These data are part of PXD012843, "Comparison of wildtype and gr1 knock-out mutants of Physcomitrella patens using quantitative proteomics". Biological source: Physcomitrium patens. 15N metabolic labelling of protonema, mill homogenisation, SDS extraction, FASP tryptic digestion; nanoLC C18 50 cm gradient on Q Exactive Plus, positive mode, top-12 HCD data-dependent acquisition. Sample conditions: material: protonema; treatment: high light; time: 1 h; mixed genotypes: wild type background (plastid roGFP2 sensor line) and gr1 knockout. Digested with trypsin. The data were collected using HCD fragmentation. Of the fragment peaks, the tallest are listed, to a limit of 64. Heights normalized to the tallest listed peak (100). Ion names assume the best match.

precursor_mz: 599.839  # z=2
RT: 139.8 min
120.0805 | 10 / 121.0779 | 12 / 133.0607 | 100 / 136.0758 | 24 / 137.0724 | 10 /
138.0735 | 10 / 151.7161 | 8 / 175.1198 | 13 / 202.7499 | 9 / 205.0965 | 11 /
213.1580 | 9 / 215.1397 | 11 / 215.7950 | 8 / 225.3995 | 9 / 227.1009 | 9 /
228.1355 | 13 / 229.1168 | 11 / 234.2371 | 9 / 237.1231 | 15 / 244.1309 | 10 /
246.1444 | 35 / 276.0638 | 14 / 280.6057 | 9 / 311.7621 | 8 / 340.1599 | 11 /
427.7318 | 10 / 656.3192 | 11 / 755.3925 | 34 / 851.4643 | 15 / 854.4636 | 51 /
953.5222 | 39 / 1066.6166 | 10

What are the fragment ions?
y1 +N 133.0607; y2 +I 246.1444; b2 +KD 244.1309; b6 656.3192; b7 +V 755.3925; b8 +V 854.4636; b8^2 427.7318; b9 +V 953.5222; b10 +I 1066.6166; y2-H2O 228.1355; y2-NH3 229.1168; b2-NH3 227.1009; internal VI 213.1580

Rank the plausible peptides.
{"KDSPLDVVVIN": "almost certain, 99%"}

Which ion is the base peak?
The ion y1 accounts for m/z 133.0607: the last residue (N), charge 1+.

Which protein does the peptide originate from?
Glyceraldehyde-3-phosphate dehydrogenase (LOC112277549, A0A7I4D6D0), residues 123 to 133; it is shared, with other genes numbering 5.